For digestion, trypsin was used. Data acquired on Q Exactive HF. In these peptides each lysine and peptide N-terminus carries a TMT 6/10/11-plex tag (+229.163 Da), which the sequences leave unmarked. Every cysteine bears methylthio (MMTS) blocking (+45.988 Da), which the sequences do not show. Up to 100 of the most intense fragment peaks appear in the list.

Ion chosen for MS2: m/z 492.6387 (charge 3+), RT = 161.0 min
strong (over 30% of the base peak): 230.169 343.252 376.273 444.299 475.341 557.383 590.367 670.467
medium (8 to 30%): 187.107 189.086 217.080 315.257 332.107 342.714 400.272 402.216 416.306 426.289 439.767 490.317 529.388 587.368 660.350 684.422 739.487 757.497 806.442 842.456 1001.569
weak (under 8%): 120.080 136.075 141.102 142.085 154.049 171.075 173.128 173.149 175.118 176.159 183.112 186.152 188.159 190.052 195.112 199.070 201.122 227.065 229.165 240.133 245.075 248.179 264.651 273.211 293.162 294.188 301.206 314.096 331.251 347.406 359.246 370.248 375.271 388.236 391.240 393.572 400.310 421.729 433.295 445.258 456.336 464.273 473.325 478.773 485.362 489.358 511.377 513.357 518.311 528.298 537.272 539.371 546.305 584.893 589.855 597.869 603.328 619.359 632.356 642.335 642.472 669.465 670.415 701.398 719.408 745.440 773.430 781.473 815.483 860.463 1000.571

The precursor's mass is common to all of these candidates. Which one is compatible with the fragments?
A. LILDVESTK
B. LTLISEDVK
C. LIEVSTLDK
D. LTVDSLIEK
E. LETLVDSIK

The answer is B. Matched fragment ions of the b and y series: 3 for A, 11 for B, 3 for C, 4 for D and 3 for E.

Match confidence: 99%
Fragment annotation: int IS-CO at 173.128 | int IS-H2O at 183.112 | int SE-CO at 189.086 | int SE-H2O at 199.070 | int IS at 201.122 | int SE at 217.080 | int ED-H2O at 227.065 | tag ion at 230.169 | int ED at 245.075 | int SED-H2O at 314.096 | a1 at 315.257 | int SED at 332.107 | b1 at 343.252 | y1-NH3 at 359.246 | y1 at 376.273 | a2 at 416.306 | b2-H2O at 426.289 | b2 at 444.299 | y2 at 475.341 | a3 at 529.388 | b3-H2O at 539.371 | b3 at 557.383 | y3 at 590.367 | a4 at 642.472 | b4 at 670.467 | y4-H2O at 701.398 | y4 at 719.408 | b5-H2O at 739.487 | b5 at 757.497 | y5 at 806.442 | b7 at 1001.569